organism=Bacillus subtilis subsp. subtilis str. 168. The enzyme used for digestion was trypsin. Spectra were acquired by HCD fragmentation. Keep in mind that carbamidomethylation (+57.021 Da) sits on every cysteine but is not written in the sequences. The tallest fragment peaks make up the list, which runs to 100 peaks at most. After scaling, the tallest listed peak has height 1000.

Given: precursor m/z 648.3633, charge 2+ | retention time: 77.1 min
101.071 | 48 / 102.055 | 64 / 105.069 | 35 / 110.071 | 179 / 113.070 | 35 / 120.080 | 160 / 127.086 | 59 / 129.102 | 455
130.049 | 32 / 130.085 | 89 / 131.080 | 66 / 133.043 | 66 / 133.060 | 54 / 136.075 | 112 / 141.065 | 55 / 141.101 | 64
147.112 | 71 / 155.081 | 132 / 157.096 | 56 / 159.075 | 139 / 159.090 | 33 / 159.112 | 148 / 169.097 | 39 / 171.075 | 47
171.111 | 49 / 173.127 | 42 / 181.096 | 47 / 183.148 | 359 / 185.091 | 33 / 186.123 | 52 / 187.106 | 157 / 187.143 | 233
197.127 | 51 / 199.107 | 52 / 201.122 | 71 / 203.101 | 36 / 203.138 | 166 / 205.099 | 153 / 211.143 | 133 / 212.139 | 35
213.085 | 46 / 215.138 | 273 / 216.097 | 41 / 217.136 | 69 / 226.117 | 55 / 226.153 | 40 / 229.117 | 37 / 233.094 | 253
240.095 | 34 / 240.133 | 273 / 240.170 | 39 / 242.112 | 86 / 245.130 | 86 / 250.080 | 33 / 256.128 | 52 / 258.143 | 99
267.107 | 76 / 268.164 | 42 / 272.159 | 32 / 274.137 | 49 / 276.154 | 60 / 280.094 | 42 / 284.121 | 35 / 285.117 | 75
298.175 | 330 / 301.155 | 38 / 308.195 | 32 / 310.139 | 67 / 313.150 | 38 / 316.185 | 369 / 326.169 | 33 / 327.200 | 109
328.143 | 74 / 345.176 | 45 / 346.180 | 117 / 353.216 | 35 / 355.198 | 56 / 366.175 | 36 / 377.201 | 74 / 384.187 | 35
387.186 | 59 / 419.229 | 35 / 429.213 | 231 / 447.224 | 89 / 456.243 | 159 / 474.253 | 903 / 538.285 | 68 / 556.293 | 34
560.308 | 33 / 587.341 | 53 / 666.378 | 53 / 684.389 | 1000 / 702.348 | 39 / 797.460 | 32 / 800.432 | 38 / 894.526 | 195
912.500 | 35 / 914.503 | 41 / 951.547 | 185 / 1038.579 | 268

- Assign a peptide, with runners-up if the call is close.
  ASVSGPIPLPTEK
ID confidence: near certain

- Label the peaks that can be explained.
  y(1): 147.11
y(2): 276.15
y(3): 377.20
y(4): 474.25
y(5): 587.34
y(6): 684.39
y(8): 894.53
y(9): 951.55
y(10): 1038.58
b(2): 159.08
b(3): 258.14
b(4): 345.18
y(1)-18: 129.10
y(1)-17: 130.09
y(4)-18: 456.24
y(6)-18: 666.38
b(2)-18: 141.07
b(3)-18: 240.13
b(5)-18: 384.19
a(2): 131.08
int SGP: 242.11
int SVS-18: 256.13
int GPI: 268.16
int SVS: 274.14
int PIP: 308.20
int SGPI: 355.20
int PLPTE: 538.29
E immonium: 102.06

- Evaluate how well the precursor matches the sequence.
  m/z (calc) = 648.3639; error = -0.9 ppm.

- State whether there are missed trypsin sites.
  The peptide contains none.